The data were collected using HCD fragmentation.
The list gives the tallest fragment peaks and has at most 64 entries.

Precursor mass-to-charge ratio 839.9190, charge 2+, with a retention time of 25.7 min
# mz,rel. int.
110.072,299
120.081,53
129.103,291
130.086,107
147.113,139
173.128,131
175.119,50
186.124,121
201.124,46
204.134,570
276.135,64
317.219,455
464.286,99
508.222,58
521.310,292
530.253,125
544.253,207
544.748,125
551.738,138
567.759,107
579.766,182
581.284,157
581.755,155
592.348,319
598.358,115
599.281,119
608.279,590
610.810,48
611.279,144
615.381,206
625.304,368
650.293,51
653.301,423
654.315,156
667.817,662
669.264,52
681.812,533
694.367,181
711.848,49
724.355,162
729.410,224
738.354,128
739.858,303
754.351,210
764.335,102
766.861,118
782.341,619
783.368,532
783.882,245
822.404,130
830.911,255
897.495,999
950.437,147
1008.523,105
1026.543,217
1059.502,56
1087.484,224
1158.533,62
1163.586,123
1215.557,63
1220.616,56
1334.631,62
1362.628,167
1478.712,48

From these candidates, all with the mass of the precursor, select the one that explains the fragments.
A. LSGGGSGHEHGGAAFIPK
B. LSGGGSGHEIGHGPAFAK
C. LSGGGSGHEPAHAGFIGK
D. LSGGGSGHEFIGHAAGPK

Select C (LSGGGSGHEPAHAGFIGK). Matched b and y fragment ions: 14 for A, 14 for B, 30 for C and 14 for D.

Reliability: very high, 99%
What each peak is: y1 at 147.113 | y2 at 204.134 | y3 at 317.219 | y4 at 464.286 | y5 at 521.310 | y6 at 592.348 | y7 at 729.410 | y9 at 897.495 | y10 at 1026.543 | y11 at 1163.586 | y12 at 1220.616 | y12^2+ at 610.810 | y13^2+ at 654.315 | y16 at 1478.712 | y16^2+ at 739.858 | y17^2+ at 783.368 | b2 at 201.124 | b8 at 653.301 | b9 at 782.341 | b11 at 950.437 | b12 at 1087.484 | b12^2+ at 544.253 | b13 at 1158.533 | b13^2+ at 579.766 | b14 at 1215.557 | b14^2+ at 608.279 | b15 at 1362.628 | b15^2+ at 681.812 | b16^2+ at 738.354 | b17^2+ at 766.861 | y1-H2O at 129.103 | y1-NH3 at 130.086 | y2-H2O at 186.124 | y10-H2O at 1008.523 | b9-H2O at 764.335 | b14-H2O^2+ at 599.281 | a2 at 173.128 | a8 at 625.304 | a9 at 754.351 | a12 at 1059.502 | a15 at 1334.631 | precursor-H2O^2+ at 830.911 | internal-AGF at 276.135 | internal-PAHAGF at 581.284 | immonium H at 110.072 | immonium F at 120.081